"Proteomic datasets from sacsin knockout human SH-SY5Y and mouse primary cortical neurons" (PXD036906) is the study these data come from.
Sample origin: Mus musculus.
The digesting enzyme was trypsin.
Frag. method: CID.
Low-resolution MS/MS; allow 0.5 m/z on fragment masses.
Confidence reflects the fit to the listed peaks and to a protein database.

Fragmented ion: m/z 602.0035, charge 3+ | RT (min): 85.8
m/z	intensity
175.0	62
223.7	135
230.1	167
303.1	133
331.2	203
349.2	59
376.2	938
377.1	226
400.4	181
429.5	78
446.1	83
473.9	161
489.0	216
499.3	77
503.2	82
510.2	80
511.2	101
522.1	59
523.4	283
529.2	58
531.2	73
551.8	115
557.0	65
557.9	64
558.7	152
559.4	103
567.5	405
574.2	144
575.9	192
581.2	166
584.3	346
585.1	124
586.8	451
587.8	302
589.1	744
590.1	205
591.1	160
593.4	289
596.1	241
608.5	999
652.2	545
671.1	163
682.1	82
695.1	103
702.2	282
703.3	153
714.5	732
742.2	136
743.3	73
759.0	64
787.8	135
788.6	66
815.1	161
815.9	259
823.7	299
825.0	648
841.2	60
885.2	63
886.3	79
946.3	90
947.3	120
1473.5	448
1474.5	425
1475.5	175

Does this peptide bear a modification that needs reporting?
Yes. What should be reported: a TMT 6/10/11-plex tag on the N-terminus.

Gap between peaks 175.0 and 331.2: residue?
Delta = 156.2; match: arginine (R) (residue mass 156.1).

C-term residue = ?
Arginine, R.

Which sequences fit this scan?
- [+229.1629]-FPDLPFVALEDRR | 99%

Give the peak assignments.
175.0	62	y1
223.7	135	y3++
230.1	167	none
303.1	133	none
331.2	203	y2
349.2	59	a1
376.2	938	none
377.1	226	none
400.4	181	none
429.5	78	y7++
446.1	83	y3
473.9	161	b6++ or b2
489.0	216	none
499.3	77	none
503.2	82	y8++
510.2	80	none
511.2	101	none
522.1	59	none
523.4	283	b7++
529.2	58	none
531.2	73	none
551.8	115	y9++
557.0	65	y4-H2O
557.9	64	none
558.7	152	b8++
559.4	103	none
567.5	405	none
574.2	144	none
575.9	192	none
581.2	166	none
584.3	346	none
585.1	124	none
586.8	451	none
587.8	302	none
589.1	744	b3
590.1	205	b3 isotope
591.1	160	none
593.4	289	none
596.1	241	precursor-H2O+++
608.5	999	y10++
652.2	545	none
671.1	163	none
682.1	82	none
695.1	103	none
702.2	282	b4
703.3	153	b4 isotope
714.5	732	y12++
742.2	136	y6-NH3
743.3	73	y6-NH3 isotope
759.0	64	y6
787.8	135	none
788.6	66	none
815.1	161	none
815.9	259	b12++
823.7	299	none
825.0	648	none
841.2	60	y7-NH3
885.2	63	none
886.3	79	none
946.3	90	b6
947.3	120	none
1473.5	448	b11
1474.5	425	b11 isotope
1475.5	175	none

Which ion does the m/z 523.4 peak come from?
The ion at m/z 523.4 is b7++, corresponding to the first 7 residues (FPDLPFV), charge 2+.

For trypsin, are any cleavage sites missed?
Yes, 1: after R12.